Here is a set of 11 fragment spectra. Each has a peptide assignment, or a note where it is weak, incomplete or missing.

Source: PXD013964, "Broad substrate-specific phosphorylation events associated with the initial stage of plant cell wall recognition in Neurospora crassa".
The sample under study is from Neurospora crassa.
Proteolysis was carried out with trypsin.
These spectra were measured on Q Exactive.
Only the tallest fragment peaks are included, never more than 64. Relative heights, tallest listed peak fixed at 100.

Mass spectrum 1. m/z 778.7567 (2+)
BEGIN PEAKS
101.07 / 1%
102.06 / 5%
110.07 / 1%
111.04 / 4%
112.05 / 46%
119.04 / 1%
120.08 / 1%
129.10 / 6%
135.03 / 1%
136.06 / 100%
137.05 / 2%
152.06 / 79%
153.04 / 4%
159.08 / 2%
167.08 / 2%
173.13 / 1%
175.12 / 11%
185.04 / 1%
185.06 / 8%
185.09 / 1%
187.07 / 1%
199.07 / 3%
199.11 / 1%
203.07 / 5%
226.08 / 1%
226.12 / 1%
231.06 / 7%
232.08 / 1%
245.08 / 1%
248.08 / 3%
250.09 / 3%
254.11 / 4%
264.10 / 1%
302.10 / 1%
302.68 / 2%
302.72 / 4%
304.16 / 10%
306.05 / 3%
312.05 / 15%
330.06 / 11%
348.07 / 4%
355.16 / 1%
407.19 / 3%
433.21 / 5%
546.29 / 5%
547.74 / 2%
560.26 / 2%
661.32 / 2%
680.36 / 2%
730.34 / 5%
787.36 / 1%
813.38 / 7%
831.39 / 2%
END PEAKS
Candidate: S[Phospho]ESES[Phospho]VSEEEER (confidence 0.45); alternatively S[Phospho]ESESVS[Phospho]EEEER (confidence 0.30); alternatively S[Phospho]ES[Phospho]ESVSEEEER (confidence 0.05); alternatively anything else (confidence 0.20)
Positional isomers that this scan does not fully resolve.
Assignments, assuming the first: 175.12 [y_1]; 304.16 [y_2]; 433.21 [y_3]; 102.06 [imm. E]; 199.07 [b_2-H3PO4]

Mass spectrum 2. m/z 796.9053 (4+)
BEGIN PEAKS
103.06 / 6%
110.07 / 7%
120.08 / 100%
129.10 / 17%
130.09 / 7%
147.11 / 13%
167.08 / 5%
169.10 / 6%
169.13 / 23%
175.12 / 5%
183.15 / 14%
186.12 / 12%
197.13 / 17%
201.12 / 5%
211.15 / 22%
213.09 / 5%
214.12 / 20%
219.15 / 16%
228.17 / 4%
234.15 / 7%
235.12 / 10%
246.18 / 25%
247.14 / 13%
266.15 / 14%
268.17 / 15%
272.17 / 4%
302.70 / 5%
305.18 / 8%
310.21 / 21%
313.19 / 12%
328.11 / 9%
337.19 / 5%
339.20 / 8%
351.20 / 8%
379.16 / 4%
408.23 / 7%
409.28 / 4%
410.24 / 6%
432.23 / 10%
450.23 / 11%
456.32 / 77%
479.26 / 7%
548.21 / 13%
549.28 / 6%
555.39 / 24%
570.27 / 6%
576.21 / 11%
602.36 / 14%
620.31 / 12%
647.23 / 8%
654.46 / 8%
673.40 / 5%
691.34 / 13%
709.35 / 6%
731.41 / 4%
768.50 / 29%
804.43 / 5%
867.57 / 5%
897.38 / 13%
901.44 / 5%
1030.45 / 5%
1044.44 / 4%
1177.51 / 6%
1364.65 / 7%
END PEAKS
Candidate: ETS[Phospho]PVAAAPVATVPHTFSPDDFVNVVPIVK (confidence 0.65); alternatively ET[Phospho]SPVAAAPVATVPHTFSPDDFVNVVPIVK (confidence 0.15); alternatively ETSPVAAAPVATVPHTFS[Phospho]PDDFVNVVPIVK (confidence 0.05); alternatively anything else (confidence 0.15)
Positional isomers that this scan does not fully resolve.
Assignments, assuming the first: 120.08 [imm. F]; 456.32 [y_4]; 768.50 [y_7]; 246.18 [y_2]; 555.39 [y_5]; 310.21 [internal VPI]; 214.12 [internal AAA]; 129.10 [y_1-H2O]; 268.17 [internal PVA]; 147.11 [y_1]; 313.19 [internal VNV]; 576.21 [b_5-H2O]; 328.11 [internal PDD]; 339.20 [internal PVAA]; 654.46 [y_6]; 130.09 [y_1-NH3]; 110.07 [imm. H]; 410.24 [internal NVVP]; 709.35 [b_8-H3PO4]; 570.27 [internal PHTFS]; 213.09 [b_2-H2O]; 867.57 [y_8]; 228.17 [y_2-H2O]; 409.28 [internal VVPI]

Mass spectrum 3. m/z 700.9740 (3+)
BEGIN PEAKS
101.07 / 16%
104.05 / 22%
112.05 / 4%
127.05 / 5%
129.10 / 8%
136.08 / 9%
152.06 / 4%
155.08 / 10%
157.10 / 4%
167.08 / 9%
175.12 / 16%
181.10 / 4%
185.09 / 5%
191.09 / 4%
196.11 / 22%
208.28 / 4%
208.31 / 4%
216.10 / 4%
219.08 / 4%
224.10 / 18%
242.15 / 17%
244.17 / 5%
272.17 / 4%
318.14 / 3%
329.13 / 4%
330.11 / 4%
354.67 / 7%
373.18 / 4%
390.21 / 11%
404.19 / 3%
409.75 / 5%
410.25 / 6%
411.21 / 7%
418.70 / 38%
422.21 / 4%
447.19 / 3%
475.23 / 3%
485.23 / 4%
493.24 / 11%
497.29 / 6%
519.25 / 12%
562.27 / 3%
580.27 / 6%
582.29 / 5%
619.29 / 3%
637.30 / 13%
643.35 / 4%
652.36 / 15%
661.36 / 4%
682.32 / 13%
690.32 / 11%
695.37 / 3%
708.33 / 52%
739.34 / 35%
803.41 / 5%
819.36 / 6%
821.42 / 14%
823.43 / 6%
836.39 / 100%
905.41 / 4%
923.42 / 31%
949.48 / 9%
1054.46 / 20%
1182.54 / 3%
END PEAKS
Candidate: GS[Phospho]PPTASGALQMSPGYENTR (confidence 0.90); alternatively GSPPTAS[Phospho]GALQMSPGYENTR (confidence 0.05)
Positional isomers that this scan does not fully resolve.
Modified residues: phosphorylation on S2
Molecular formula: C84H134N25O34PS
Calculated monoisotopic mass: 2099.8983 Da
Cleavages seen: 8 of 19
Assignments, assuming the first: 836.39 [y_7]; 708.33 [b_9-H3PO4]; 418.70 [y_7^2+]; 739.34 [y_6]; 923.42 [y_8]; 104.05 [imm. M]; 1054.46 [y_9]; 224.10 [b_3-H3PO4]; 242.15 [internal LQ]; 101.07 [imm. Q]; 175.12 [y_1]; 821.42 [b_10-H3PO4]; 637.30 [b_8-H3PO4]; 682.32 [y_5]; 519.25 [y_4]; 390.21 [y_3]; 493.24 [b_6-H3PO4]; 155.08 [internal PG]; 949.48 [b_11-H3PO4]; 167.08 [internal SP-H2O]; 136.08 [imm. Y]; 580.27 [b_7-H3PO4]; 819.36 [y_7-NH3]; 127.05 [b_2-H3PO4]; 185.09 [internal SP]; 219.08 [internal MS]; 216.10 [internal NT]; 157.10 [internal SP-CO]; 191.09 [internal MS-CO]; 905.41 [y_8-H2O]; 373.18 [y_3-NH3]; 422.21 [b_5-H3PO4]; 318.14 [internal PGY]; 447.19 [internal PGYE]

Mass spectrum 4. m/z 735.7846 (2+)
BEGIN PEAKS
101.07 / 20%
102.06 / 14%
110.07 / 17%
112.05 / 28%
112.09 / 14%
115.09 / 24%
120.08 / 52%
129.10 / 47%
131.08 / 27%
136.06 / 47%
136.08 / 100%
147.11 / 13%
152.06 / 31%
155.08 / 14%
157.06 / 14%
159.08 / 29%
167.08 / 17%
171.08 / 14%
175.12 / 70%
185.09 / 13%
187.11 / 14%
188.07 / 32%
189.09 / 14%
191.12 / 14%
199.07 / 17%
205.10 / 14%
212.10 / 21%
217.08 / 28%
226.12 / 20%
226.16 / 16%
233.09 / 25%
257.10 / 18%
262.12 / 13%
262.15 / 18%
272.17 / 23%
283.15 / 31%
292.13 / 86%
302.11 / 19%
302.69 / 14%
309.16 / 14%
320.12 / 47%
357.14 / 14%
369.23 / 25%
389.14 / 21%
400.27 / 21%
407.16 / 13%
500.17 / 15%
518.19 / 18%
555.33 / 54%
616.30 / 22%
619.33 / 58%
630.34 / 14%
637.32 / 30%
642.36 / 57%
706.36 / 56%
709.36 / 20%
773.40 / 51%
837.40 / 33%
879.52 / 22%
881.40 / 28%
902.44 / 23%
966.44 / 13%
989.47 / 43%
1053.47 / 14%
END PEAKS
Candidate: SS[Phospho]YSEMSPLM[Oxidation]SR (confidence 0.60); alternatively S[Phospho]SYSEMSPLM[Oxidation]SR (confidence 0.35)
Positional isomers that this scan does not fully resolve.
Assignments, assuming the first: 136.08 [imm. Y]; 175.12 [y_1]; 619.33 [y_5]; 642.36 [y_6-CH4SO]; 706.36 [y_6]; 555.33 [y_5-CH4SO]; 773.40 [y_7-CH4SO]; 320.12 [b_3-H3PO4]; 989.47 [y_9-CH4SO]; 837.40 [y_7]; 902.44 [y_8-CH4SO]; 262.15 [y_2]; 102.06 [imm. E]; 112.09 [imm. R-NH3]; 157.06 [b_2-H3PO4]; 1053.47 [y_9]; 407.16 [b_4-H3PO4]; 966.44 [y_8]

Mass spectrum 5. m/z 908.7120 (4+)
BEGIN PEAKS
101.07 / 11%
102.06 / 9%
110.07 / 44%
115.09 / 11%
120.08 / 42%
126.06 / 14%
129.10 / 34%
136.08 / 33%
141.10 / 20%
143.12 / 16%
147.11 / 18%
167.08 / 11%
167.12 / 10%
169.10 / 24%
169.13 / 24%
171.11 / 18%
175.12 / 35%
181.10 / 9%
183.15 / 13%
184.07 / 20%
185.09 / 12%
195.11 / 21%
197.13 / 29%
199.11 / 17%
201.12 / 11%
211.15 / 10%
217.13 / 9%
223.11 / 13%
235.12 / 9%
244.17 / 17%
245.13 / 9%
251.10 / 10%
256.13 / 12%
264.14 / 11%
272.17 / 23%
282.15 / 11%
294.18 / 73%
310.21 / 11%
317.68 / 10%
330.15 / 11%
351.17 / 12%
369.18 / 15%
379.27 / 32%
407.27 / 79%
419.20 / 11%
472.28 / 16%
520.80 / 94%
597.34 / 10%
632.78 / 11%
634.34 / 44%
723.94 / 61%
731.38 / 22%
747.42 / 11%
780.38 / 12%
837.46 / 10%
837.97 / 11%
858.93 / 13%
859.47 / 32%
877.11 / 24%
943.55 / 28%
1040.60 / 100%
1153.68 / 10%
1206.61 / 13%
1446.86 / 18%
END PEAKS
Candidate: YSPAPPASRPTSSGYT[Phospho]PTTSVPPVLPPVLPHQPR (confidence 0.25); alternatively YSPAPPASRPTSS[Phospho]GYTPTTSVPPVLPPVLPHQPR (confidence 0.10); alternatively YSPAPPASRPTS[Phospho]SGYTPTTSVPPVLPPVLPHQPR (confidence 0.10); alternatively YSPAPPAS[Phospho]RPTSSGYTPTTSVPPVLPPVLPHQPR (confidence 0.10); alternatively anything else (confidence 0.45)
Positional isomers that this scan does not fully resolve.
Assignments, assuming the first: 1040.60 [y_9]; 520.80 [y_9^2+]; 407.27 [internal PPVL]; 294.18 [internal VPP]; 723.94 [y_13^2+]; 110.07 [imm. H]; 634.34 [y_5]; 175.12 [y_1]; 136.08 [imm. Y]; 943.55 [y_8]; 272.17 [y_2]; 1446.86 [y_13]; 472.28 [y_8^2+]; 223.11 [a_2]; 256.13 [internal SPA]; 330.15 [b_3-H2O]; 101.07 [imm. Q]; 419.20 [b_4]; 747.42 [y_6]; 310.21 [internal PVL]; 1153.68 [y_10]; 251.10 [b_2]; 317.68 [y_5^2+]

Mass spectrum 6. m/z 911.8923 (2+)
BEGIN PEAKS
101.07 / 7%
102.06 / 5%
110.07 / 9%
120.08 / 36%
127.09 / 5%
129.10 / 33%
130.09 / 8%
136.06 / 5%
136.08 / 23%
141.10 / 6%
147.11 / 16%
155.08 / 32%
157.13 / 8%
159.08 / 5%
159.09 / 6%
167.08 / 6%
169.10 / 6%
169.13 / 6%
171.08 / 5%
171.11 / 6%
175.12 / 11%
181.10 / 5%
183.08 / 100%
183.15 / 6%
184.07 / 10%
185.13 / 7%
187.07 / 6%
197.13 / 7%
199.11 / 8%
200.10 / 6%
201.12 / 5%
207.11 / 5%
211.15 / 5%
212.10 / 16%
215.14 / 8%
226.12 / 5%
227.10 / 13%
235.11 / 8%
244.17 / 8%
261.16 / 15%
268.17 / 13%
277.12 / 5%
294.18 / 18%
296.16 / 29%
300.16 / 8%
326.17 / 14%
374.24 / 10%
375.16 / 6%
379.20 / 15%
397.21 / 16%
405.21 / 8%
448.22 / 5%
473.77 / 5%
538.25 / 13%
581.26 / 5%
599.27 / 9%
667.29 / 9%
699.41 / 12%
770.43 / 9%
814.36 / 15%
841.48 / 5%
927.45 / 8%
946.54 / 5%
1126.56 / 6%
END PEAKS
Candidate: [Acetyl]-S[Phospho]ALTSDAQLFEDEFK (confidence 0.95)
Modified residues: acetylation on the N-terminus and phosphorylation on S1
Molecular formula: C77H116N17O32P
Calculated monoisotopic mass: 1821.7710 Da
Cleavages seen: 7 of 14
Assignments: 183.08 [b_2-H3PO4]; 120.08 [imm. F]; 129.10 [y_1-H2O]; 296.16 [b_3-H3PO4]; 294.18 [y_2]; 397.21 [b_4-H3PO4]; 147.11 [y_1]; 814.36 [y_6]; 538.25 [y_4]; 667.29 [y_5]; 599.27 [b_6-H3PO4]; 130.09 [y_1-NH3]; 405.21 [y_3-H2O]; 927.45 [y_7]; 101.07 [imm. Q]; 1126.56 [y_9]; 102.06 [imm. E]

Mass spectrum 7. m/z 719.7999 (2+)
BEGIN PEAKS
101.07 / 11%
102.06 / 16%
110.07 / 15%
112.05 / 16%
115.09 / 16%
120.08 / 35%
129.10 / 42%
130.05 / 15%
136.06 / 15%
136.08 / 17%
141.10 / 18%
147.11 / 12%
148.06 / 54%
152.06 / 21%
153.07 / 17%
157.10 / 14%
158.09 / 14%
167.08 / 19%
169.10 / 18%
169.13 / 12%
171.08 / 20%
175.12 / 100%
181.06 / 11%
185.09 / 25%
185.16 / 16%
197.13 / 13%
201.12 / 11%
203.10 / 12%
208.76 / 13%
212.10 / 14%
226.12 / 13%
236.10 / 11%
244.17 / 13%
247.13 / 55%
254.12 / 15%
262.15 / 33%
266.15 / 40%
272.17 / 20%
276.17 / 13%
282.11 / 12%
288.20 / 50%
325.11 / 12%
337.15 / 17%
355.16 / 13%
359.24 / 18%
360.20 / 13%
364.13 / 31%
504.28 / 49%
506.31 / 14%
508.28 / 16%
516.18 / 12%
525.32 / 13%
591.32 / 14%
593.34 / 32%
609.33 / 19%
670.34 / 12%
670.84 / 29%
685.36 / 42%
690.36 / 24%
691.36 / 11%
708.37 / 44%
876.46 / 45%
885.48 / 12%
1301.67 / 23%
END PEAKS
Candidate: ESTM[Oxidation]S[Phospho]VDSFAIR (confidence 0.95)
Modified residues: oxidation on M4 and phosphorylation on S5
Molecular formula: C56H92N15O25PS
Calculated monoisotopic mass: 1437.5847 Da
Cleavages seen: 6 of 11
Assignments: 175.12 [y_1]; 288.20 [y_2]; 876.46 [y_8-H3PO4]; 708.37 [y_6]; 120.08 [imm. F]; 593.34 [y_5]; 690.36 [y_6-H2O]; 359.24 [y_3]; 102.06 [a_1]; 158.09 [y_1-NH3]; 506.31 [y_4]; 691.36 [y_6-NH3]

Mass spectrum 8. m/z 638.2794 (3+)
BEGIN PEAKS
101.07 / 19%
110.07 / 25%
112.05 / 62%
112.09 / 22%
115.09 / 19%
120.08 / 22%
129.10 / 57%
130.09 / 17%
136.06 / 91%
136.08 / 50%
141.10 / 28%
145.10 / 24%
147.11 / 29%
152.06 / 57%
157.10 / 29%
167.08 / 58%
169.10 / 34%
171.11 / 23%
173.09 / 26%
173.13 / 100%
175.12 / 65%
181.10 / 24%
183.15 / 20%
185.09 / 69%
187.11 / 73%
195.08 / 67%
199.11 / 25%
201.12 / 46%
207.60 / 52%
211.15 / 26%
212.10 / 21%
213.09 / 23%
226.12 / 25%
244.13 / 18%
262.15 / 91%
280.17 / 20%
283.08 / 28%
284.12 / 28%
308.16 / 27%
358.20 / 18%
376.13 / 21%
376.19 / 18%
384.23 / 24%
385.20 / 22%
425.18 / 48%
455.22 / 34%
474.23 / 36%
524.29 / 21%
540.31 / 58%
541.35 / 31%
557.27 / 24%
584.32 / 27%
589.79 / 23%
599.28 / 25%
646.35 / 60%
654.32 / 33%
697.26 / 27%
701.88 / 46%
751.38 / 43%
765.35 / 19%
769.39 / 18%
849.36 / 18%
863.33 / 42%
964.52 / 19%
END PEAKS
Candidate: SLATTANPNDS[Phospho]DPSSSLR (confidence 0.50); alternatively SLAT[Phospho]TANPNDSDPSSSLR (confidence 0.05); alternatively SLATT[Phospho]ANPNDSDPSSSLR (confidence 0.05); alternatively anything else (confidence 0.40)
Positional isomers that this scan does not fully resolve.
Assignments, assuming the first: 173.13 [a_2]; 175.12 [y_1]; 646.35 [y_6]; 201.12 [b_2]; 112.09 [imm. R-NH3]

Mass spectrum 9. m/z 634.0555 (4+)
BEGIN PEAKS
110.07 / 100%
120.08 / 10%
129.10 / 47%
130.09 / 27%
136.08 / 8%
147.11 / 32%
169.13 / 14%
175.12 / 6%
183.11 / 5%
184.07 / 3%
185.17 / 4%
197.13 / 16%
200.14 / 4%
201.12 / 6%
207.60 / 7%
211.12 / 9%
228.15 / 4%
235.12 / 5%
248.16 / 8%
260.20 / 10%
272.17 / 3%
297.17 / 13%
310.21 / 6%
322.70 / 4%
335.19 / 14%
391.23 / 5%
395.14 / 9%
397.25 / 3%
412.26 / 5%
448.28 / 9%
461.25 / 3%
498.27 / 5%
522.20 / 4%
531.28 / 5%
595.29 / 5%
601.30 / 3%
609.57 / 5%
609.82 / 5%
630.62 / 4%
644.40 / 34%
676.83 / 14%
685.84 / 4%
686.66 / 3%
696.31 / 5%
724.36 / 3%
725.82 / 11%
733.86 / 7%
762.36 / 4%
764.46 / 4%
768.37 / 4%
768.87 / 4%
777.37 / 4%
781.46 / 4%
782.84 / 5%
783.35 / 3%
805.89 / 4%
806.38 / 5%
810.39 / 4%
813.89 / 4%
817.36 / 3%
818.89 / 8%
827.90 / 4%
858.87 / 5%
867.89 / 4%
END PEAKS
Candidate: ARS[Phospho]PERLESTGADNSTHPVISTK (confidence 0.99)
Modified residues: phosphorylation on S3
Molecular formula: C101H170N33O41P
Calculated monoisotopic mass: 2532.1970 Da
Cleavages seen: 10 of 22
Assignments: 110.07 [imm. H]; 129.10 [y_1-H2O]; 644.40 [y_6]; 147.11 [y_1]; 130.09 [y_1-NH3]; 197.13 [internal PV]; 335.19 [y_3]; 169.13 [internal PV-CO]; 676.83 [b_13-H3PO4^2+]; 297.17 [b_3-H3PO4]; 725.82 [b_13^2+]; 211.12 [b_2-NH3]; 448.28 [y_4]; 395.14 [b_3]; 248.16 [y_2]; 733.86 [b_14-H3PO4^2+]; 201.12 [internal IS]; 310.21 [internal PVI]; 609.57 [precursor-H3PO4^4+]; 183.11 [internal IS-H2O]; 609.82 [precursor-H3PO4^4+ iso1]; 782.84 [b_14^2+]; 391.23 [y_7^2+]; 235.12 [internal HP]; 228.15 [b_2]; 827.90 [b_16-H3PO4^2+]; 781.46 [y_7]; 813.89 [y_16-NH3^2+]; 777.37 [b_15-H3PO4^2+]; 322.70 [y_6^2+]; 630.62 [b_17^3+]; 817.36 [b_15-H2O^2+]; 397.25 [internal PVIS]; 461.25 [b_8-H3PO4^2+]

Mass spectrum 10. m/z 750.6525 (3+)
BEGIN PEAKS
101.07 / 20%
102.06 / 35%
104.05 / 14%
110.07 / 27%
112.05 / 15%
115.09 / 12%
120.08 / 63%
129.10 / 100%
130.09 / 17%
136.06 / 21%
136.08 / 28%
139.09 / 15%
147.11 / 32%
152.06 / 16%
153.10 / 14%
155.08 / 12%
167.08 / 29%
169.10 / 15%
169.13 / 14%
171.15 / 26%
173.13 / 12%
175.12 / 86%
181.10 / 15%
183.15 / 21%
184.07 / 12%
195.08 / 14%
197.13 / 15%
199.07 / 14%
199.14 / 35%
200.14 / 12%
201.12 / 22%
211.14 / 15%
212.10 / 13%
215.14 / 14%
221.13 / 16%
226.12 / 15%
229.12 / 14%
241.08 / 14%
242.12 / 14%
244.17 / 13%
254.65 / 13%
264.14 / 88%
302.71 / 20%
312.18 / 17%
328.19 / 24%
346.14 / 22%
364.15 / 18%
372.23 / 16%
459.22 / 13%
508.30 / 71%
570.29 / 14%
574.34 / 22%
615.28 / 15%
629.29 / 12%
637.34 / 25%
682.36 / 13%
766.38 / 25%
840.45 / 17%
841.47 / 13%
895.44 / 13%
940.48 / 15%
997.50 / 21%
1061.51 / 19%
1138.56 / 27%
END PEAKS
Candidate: KVEEESEEVS[Phospho]EEEEPVHR (confidence 0.80); alternatively KVEEES[Phospho]EEVSEEEEPVHR (confidence 0.10)
Positional isomers that this scan does not fully resolve.
Assignments, assuming the first: 175.12 [y_1]; 508.30 [y_4]; 102.06 [imm. E]; 110.07 [imm. H]; 766.38 [y_6]; 637.34 [y_5]; 312.18 [y_2]; 211.14 [b_2-NH3]; 895.44 [y_7]; 254.65 [y_4^2+]; 629.29 [b_11-H3PO4^2+]

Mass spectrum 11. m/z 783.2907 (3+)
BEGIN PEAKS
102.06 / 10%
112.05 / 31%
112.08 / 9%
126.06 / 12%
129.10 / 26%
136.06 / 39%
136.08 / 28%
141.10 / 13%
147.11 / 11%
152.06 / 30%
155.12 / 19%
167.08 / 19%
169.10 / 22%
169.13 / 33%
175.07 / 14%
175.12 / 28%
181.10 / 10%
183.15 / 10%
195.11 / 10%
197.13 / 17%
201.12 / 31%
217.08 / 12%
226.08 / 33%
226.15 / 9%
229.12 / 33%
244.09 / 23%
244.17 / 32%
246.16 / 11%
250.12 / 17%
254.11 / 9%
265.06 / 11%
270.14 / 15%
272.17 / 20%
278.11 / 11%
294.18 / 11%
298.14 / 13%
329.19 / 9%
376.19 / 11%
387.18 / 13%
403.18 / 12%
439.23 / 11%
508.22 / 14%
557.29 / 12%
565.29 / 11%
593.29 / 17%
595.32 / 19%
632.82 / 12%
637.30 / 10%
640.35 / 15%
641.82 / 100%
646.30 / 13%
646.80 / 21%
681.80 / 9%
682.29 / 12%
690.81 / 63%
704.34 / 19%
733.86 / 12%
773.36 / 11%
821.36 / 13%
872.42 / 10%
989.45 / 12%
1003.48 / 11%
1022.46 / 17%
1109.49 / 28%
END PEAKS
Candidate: GSSSNMYQGGGGS[Phospho]GAVS[Phospho]PVDM[Oxidation]AR (confidence 0.35); alternatively GSSS[Phospho]NMYQGGGGSGAVS[Phospho]PVDM[Oxidation]AR (confidence 0.20); alternatively GSS[Phospho]SNMYQGGGGSGAVS[Phospho]PVDM[Oxidation]AR (confidence 0.15); alternatively GS[Phospho]SSNMYQGGGGSGAVS[Phospho]PVDM[Oxidation]AR (confidence 0.15); alternatively anything else (confidence 0.15)
Positional isomers that this scan does not fully resolve.
Assignments, assuming the first: 136.08 [imm. Y]; 175.12 [y_1]; 704.34 [y_6]; 640.35 [y_6-CH4SO]; 508.22 [y_4]; 387.18 [y_7-H3PO4^2+]; 246.16 [y_2]; 773.36 [y_7-H3PO4]; 872.42 [y_8-H3PO4]